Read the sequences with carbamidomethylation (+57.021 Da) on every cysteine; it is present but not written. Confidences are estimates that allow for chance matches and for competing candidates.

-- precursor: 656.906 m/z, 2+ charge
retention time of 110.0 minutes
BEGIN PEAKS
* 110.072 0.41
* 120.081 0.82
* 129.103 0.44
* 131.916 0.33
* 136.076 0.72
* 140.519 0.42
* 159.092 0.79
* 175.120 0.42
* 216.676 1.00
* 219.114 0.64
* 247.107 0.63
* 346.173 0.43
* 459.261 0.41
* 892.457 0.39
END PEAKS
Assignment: [Delta:H(2)C(2)]-GYVIIKPLVWV
Confidence: uncertain
Measured neutral mass: 1311.797 Da
Fragment ions:
BEGIN PEAKS
* 110.072 0.41 [?]
* 120.081 0.82 [?]
* 129.103 0.44 [?]
* 131.916 0.33 [?]
* 136.076 0.72 [Imm-Y]
* 140.519 0.42 [?]
* 159.092 0.79 [Imm-W]
* 175.120 0.42 [?]
* 216.676 1.00 [?]
* 219.114 0.64 [a(2)]
* 247.107 0.63 [b(2)]
* 346.173 0.43 [b(3)]
* 459.261 0.41 [b(4)]
* 892.457 0.39 [?]
END PEAKS

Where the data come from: Taxon: Homo sapiens. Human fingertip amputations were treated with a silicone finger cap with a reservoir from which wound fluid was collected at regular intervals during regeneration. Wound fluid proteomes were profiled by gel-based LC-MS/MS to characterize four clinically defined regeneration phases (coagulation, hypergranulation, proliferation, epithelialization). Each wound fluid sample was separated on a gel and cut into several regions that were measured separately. Conditions of this sample: material: wound fluid; clinical group: fingertip amputation wound; treatment: silicone finger cap. The peptides come from proteins digested with trypsin. The instrument was Q Exactive HF.